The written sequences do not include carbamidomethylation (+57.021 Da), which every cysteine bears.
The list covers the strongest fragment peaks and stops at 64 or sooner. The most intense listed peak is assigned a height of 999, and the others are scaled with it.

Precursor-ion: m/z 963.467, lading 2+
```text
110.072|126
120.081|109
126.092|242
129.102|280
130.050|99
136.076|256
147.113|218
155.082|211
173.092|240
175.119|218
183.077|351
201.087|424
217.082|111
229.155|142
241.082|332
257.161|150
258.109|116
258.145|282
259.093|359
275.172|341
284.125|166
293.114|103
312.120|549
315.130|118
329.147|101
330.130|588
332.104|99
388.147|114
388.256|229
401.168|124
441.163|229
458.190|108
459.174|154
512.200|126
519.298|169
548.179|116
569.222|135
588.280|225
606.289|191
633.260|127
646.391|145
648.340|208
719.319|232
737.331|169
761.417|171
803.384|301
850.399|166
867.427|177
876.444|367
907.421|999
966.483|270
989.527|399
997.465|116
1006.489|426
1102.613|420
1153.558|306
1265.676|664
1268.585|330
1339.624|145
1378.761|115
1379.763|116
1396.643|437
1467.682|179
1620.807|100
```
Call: SEGNCIYLIDDEKTLR - 99%
Intensity explained: 22%
Cleavages seen: 10 of 15
Labelled peaks:
1265.676	y10
1102.613	y9
989.527	y8
876.444	y7
136.076	immonium Y
175.119	y1
761.417	y6
646.391	y5
548.179	b5
1379.763	y11 isotope
1378.761	y11
388.147	b4
217.082	b2
332.104	int GNC
Likely co-fragmented peptide: EAEEAGADFVGSDEMIQK [z=2] - y1 147.113, b2 201.087, y2 275.172, b3 330.130, y3 388.256, b4 459.174, y4 519.298, y5 648.340, y7 850.399, y8 907.421, y9 1006.489, y10 1153.558, y11 1268.585, y12 1339.624, y13 1396.643, y14 1467.682

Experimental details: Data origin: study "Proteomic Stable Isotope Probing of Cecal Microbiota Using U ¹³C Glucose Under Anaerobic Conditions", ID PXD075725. Recorded for this sample: organism: mouse cecal microbiota; treatment: 100% U-13C glucose labelling; medium: deoxygenated M9 medium with 0.3 g/L sodium thioglycolate; setting: anaerobic incubation. The digesting enzyme was trypsin. These are HCD spectra acquired on Orbitrap Fusion Lumos.